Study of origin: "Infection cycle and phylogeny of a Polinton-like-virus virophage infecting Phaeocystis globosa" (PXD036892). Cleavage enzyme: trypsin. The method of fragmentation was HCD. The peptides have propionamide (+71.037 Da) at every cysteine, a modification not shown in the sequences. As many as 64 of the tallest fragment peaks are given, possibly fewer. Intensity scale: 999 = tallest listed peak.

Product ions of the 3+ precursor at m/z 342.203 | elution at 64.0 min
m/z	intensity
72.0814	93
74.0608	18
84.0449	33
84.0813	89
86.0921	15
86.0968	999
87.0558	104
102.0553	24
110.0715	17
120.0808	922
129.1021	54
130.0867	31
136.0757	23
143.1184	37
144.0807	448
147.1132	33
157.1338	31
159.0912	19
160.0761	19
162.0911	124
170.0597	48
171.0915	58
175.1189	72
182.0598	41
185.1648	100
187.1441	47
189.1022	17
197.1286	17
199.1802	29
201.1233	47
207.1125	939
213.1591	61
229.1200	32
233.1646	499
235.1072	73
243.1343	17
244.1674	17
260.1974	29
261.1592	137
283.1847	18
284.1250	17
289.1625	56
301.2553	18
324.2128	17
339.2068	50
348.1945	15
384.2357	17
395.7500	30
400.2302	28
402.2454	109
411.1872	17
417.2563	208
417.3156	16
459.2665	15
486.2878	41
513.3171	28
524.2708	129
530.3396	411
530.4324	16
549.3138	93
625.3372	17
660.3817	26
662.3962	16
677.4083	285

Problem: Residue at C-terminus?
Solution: Lysine, written K.

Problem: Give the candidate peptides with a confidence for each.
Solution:
* SFLFINRK (confident)

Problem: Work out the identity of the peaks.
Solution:
74.0608	y1^2
84.0813	imm(K-NH3)
86.0968	imm(L/I)
87.0558	imm(N)
120.0808	imm(F)
129.1021	y1-H2O
130.0867	y1-NH3
147.1132	y1
207.1125	a2
233.1646	internal FL-CO
235.1072	b2
261.1592	internal FL
339.2068	y5^2
348.1945	b3
384.2357	internal INR
395.7500	y6^2
400.2302	y3-NH3
417.2563	y3
513.3171	y4-NH3
530.3396	y4
660.3817	y5-NH3
677.4083	y5